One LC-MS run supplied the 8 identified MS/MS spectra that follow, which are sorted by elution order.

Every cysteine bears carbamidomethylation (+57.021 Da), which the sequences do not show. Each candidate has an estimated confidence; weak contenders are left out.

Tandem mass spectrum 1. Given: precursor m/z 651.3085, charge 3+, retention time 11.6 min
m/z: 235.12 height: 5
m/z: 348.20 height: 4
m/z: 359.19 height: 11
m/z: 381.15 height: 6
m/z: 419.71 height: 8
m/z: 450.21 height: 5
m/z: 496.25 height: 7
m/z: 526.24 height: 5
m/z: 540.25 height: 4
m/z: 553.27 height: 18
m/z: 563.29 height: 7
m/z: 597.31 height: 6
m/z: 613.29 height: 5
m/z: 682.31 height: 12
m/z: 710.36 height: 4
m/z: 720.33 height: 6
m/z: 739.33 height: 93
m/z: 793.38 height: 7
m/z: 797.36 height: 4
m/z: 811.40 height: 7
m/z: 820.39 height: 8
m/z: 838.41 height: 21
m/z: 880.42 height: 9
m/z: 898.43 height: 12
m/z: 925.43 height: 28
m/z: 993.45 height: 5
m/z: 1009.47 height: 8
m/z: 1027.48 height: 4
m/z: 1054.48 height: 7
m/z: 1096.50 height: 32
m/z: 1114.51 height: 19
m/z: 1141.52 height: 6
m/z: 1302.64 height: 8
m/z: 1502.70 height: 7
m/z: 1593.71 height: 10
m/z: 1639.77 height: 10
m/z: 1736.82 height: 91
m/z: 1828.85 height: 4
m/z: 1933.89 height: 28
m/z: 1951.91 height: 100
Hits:
1. NTPHIFTSESVGEGHPDK - 99%
Annotation:
235.12 → PH internal
348.20 → PHI internal
359.19 → y_3
381.15 → GEGH internal
419.71 → y_8++
450.21 → b_4
496.25 → y_4
553.27 → y_5
563.29 → b_5
613.29 → y_17+++
682.31 → y_6
710.36 → b_6
720.33 → b_14-NH3++
739.33 → y_7
797.36 → b_15++
811.40 → b_7
820.39 → y_15++
838.41 → y_8
880.42 → b_8-H2O
898.43 → b_8
925.43 → y_9
1009.47 → b_9-H2O
1027.48 → b_9
1054.48 → y_10
1096.50 → b_10-H2O
1114.51 → b_10
1141.52 → y_11
1502.70 → y_14
1593.71 → b_15
1639.77 → y_15
1736.82 → y_16
1951.91 → precursor

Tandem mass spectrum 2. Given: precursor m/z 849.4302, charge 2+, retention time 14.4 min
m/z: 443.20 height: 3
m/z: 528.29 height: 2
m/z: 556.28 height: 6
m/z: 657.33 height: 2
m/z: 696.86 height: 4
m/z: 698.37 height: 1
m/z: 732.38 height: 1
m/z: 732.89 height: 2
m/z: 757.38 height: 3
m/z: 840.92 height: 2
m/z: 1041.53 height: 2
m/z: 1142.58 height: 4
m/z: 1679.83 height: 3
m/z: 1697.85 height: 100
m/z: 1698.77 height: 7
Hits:
1. AYAHITGGGLPENLER - 90%
Annotation:
443.20 → b_4
528.29 → a_5
556.28 → b_5
657.33 → b_6
696.86 → y_13++
732.38 → y_14++
757.38 → y_6
840.92 → precursor-NH3++
1041.53 → y_10
1142.58 → y_11
1697.85 → precursor

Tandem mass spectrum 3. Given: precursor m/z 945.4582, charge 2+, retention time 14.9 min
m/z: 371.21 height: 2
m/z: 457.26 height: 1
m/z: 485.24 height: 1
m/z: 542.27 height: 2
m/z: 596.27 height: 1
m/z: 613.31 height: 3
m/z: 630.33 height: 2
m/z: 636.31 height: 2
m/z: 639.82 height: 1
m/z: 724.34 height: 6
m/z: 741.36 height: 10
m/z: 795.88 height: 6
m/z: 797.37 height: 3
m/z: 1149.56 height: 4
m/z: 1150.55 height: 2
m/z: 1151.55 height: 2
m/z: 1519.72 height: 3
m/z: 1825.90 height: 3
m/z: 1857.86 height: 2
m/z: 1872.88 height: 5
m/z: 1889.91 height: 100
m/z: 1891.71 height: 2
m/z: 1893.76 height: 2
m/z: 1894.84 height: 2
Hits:
1. WLANGAQPSETVNSM[Oxidation]IR - 90%
Annotation:
371.21 → b_3
485.24 → b_4
542.27 → b_5
596.27 → b_6-NH3
613.31 → b_6
636.31 → y_5
724.34 → b_7-NH3
741.36 → b_7
795.88 → y_15++
1149.56 → y_10
1519.72 → y_14
1889.91 → precursor

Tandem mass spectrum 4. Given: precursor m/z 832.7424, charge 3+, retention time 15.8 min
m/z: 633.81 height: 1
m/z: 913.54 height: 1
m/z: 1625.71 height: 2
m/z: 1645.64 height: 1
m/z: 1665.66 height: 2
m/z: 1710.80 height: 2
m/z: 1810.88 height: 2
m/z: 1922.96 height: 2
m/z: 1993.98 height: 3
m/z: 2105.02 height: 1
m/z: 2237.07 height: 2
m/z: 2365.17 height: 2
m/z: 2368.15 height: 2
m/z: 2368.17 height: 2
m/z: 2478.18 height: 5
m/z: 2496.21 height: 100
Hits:
1. MKDQAIVCNIGHFDNEIQVHK - 90%
Annotation:
633.81 → y_10++
1710.80 → y_14
1922.96 → y_16
1993.98 → y_17
2105.02 → y_18-NH3
2237.07 → y_19
2365.17 → y_20
2496.21 → precursor

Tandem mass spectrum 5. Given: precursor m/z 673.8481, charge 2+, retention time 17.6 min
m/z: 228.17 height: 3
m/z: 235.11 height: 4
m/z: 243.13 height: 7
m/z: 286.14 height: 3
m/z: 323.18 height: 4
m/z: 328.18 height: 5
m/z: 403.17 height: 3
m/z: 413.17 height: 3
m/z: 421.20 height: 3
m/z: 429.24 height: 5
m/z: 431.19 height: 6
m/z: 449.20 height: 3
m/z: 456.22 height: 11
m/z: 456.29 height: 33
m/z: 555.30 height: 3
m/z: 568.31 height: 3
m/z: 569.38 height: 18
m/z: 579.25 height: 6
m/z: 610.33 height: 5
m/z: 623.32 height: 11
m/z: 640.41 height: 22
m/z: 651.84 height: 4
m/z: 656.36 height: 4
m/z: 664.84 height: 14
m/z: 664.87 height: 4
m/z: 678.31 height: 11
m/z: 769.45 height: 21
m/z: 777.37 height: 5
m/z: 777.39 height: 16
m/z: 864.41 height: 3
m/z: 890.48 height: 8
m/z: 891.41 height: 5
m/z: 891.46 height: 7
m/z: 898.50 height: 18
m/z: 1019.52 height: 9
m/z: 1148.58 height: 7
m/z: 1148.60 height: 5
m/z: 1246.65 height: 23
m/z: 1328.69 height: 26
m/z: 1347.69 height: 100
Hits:
1. TPSYEEALPALR - 99%
Annotation:
286.14 → b_3
431.19 → b_4-H2O
449.20 → b_4
456.29 → y_4
569.38 → y_5
623.32 → y_11++
640.41 → y_6
664.84 → precursor-H2O++
769.45 → y_7
891.41 → b_8
898.50 → y_8
1148.60 → y_10

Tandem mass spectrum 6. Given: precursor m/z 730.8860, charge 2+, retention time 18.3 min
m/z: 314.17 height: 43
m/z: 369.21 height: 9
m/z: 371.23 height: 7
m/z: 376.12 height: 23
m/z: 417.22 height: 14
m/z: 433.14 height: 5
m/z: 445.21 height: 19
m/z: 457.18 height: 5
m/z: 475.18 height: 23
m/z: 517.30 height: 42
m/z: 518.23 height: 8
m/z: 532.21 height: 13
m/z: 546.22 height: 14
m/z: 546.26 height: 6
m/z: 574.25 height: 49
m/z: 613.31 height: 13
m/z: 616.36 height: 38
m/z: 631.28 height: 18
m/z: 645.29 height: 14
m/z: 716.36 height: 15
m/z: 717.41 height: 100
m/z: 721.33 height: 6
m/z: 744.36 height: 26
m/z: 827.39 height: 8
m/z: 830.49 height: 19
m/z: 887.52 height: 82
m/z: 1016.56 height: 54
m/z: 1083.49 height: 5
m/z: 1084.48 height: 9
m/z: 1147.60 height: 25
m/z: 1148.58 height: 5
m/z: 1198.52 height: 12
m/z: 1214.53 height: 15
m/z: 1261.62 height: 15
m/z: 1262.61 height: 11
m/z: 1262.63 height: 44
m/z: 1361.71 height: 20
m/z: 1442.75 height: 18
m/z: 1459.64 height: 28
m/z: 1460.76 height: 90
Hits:
1. VVDMEGITVEQLK - 99%
Annotation:
314.17 → b_3
371.23 → y_3-NH3
376.12 → DME internal
417.22 → a_4
433.14 → DMEG internal
445.21 → b_4
475.18 → VDME internal
517.30 → y_4
546.26 → a_5
574.25 → b_5
616.36 → y_5
631.28 → b_6
717.41 → y_6
744.36 → b_7
827.39 → b_8-H2O
830.49 → y_7
887.52 → y_8
1016.56 → y_9
1147.60 → y_10
1262.63 → y_11
1361.71 → y_12
1460.76 → precursor

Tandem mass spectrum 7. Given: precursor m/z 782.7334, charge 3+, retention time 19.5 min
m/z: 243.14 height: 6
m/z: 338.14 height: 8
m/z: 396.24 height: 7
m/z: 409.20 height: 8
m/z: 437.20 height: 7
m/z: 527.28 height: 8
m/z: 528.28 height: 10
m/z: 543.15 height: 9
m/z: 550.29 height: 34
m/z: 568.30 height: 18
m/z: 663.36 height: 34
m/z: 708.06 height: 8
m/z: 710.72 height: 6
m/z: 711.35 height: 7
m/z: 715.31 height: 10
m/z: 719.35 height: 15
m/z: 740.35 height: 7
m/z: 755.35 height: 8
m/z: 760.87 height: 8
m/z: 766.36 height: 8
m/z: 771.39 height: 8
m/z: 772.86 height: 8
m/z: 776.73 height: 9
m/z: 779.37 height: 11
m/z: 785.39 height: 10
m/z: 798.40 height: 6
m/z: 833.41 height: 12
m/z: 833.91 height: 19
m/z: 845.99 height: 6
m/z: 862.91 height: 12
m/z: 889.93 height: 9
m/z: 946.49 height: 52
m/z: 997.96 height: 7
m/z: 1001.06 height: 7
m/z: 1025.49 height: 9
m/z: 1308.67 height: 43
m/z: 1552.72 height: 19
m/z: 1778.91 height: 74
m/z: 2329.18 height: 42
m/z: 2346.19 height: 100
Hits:
1. EPEVLLLDEPTNHLDIQSQR - 90%
Annotation:
338.14 → b_3-H2O
437.20 → b_4-H2O
550.29 → b_5-H2O
568.30 → b_5
663.36 → b_6-H2O
719.35 → y_12++
776.73 → precursor-H2O+++
833.41 → y_14++
833.91 → y_14++ 13C
946.49 → y_16++
1308.67 → y_11
1552.72 → y_13
1778.91 → y_15
2346.19 → precursor

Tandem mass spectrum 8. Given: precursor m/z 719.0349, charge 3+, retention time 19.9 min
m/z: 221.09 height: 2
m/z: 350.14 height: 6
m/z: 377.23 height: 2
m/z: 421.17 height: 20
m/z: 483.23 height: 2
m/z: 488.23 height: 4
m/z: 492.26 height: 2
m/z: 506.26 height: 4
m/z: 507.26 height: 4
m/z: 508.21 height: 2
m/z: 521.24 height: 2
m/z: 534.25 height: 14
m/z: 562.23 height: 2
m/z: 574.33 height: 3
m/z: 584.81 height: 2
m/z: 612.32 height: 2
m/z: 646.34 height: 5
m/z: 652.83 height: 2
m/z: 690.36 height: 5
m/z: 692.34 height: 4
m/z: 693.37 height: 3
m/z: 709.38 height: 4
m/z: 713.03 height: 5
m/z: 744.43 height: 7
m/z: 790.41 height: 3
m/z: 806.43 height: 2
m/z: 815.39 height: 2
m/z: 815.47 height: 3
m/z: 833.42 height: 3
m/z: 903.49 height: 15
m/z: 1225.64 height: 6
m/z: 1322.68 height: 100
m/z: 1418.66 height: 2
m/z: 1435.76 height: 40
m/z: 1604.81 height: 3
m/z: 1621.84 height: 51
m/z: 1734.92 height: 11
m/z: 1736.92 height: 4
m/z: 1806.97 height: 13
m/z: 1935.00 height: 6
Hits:
1. GYEALWLPGTDHAGIATQVR - 99%
Annotation:
221.09 → b_2
350.14 → b_3
421.17 → b_4
508.21 → PGTDH internal
534.25 → b_5
574.33 → y_5
584.81 → y_11++
652.83 → y_13-H2O++
709.38 → y_14-H2O++
713.03 → precursor-H2O+++
744.43 → y_7
815.47 → y_8
833.42 → b_7
903.49 → y_17++
1225.64 → y_12
1322.68 → y_13
1435.76 → y_14
1604.81 → y_15-NH3
1621.84 → y_15
1734.92 → y_16
1935.00 → y_18

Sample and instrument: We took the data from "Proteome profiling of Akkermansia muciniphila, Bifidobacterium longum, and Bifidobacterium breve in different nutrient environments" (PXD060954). organism=Akkermansia muciniphila ATCC BAA-835. Recorded for this sample: strain: ATCC BAA-835; treatment: monoculture; medium: BHI base medium; material: cell pellet; time: 24 h. The protein sample was treated with trypsin for digestion. The peptides were measured on timsTOF Pro.